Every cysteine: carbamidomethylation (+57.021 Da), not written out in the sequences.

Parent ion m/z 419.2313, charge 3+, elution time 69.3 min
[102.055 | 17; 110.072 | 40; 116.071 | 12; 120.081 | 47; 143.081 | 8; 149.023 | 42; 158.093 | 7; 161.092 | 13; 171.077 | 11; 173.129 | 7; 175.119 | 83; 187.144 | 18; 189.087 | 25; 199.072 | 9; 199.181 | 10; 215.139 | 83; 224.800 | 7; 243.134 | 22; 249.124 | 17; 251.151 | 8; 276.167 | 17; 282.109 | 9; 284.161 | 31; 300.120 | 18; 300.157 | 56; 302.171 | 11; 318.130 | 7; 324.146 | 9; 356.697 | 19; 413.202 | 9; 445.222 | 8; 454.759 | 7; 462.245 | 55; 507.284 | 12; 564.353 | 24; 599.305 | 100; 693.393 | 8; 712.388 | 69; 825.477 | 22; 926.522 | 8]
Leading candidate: LESTIIHWTR, probability 99%
Modifications: none; Molecular formula: C57H90N16O16; Calculated mass: 1254.6721 Da; Precursor mass error: -0.0 ppm; Observed mass: 1254.672 Da
Interpreted peaks: 599.305 (y4), 175.119 (y1), 215.139 (a2), 712.388 (y5), 300.157 (y4^2), 462.245 (y3), 110.072 (imm. H), 189.087 (int(ST)), 243.134 (b2), 825.477 (y6), 356.697 (y5^2), 300.120 (int(EST-18)), 102.055 (imm. E), 276.167 (y2), 161.092 (int(ST-28)), 507.284 (y8^2), 171.077 (int(ST-18)), 302.171 (a3), 324.146 (int(HW)), 413.202 (b4-18), 445.222 (y3-17), 251.151 (int(IH)), 926.522 (y7), 454.759 (y7-18^2), 158.093 (y1-17), 318.130 (int(EST))

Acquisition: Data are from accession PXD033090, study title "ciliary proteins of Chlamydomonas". The sample is from Chlamydomonas reinhardtii. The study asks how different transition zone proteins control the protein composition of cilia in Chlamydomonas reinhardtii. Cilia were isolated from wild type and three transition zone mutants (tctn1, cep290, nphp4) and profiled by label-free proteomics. Recorded for this sample: strain: 21gr (CC-1690, mt+); genotype: wild type; material: cilia. Proteolytic enzyme: trypsin. Precursors were fragmented using HCD; instrument: Q Exactive HF.